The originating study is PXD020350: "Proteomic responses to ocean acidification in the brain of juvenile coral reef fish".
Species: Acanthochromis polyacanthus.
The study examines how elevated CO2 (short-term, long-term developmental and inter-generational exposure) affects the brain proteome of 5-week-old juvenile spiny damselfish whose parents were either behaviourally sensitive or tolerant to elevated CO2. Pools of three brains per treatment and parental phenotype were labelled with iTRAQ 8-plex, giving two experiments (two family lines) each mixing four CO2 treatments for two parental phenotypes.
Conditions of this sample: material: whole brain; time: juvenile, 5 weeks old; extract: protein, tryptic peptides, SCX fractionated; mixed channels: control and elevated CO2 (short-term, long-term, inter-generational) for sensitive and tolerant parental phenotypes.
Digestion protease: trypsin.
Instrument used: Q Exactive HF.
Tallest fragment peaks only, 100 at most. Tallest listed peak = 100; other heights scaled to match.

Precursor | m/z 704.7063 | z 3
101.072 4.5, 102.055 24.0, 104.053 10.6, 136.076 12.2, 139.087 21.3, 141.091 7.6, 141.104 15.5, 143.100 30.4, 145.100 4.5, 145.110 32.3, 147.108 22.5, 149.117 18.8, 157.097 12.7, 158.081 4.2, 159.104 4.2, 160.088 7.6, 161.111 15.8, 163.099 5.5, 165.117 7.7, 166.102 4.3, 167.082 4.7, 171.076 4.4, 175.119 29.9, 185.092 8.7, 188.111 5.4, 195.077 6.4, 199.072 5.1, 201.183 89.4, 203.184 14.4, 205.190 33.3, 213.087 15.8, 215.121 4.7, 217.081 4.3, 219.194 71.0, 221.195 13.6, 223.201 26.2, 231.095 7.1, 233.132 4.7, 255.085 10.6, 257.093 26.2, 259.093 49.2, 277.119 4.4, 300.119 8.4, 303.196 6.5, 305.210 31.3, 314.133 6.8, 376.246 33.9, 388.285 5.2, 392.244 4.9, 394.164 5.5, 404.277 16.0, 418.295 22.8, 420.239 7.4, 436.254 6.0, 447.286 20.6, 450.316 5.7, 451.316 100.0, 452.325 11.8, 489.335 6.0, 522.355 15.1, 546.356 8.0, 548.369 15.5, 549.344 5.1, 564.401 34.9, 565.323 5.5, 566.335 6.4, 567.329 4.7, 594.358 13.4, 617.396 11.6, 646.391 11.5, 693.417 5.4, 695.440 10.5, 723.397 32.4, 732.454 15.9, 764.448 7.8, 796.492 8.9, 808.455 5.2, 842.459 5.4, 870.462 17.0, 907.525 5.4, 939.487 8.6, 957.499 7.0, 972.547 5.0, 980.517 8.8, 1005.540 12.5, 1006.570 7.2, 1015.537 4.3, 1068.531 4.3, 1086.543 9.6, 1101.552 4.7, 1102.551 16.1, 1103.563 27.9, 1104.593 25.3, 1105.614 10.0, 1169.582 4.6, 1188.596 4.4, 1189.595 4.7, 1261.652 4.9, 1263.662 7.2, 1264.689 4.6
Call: [+304.2054]-AAFEFSETETMLK[+304.2054] (0.99)
Mods: an iTRAQ 8-plex tag on the N-terminus and an iTRAQ 8-plex tag on K13; Calculated mass: 2111.1070 Da; Cleavages seen: 11 of 12; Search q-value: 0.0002; Taxon: Acanthochromis polyacanthus; Observed mass: 2111.097 Da
Fragment ions: 102.055 immonium E, 104.053 immonium M, 305.210 tag ion, 376.246 b1, 447.286 b2, 451.316 y1, 564.401 y2, 594.358 b3, 695.440 y3, 723.397 b4, 796.492 y4, 870.462 b5, 907.525 y5-H2O, 939.487 b6-H2O, 957.499 b6, 1068.531 b7-H2O, 1086.543 b7, 1169.582 b8-H2O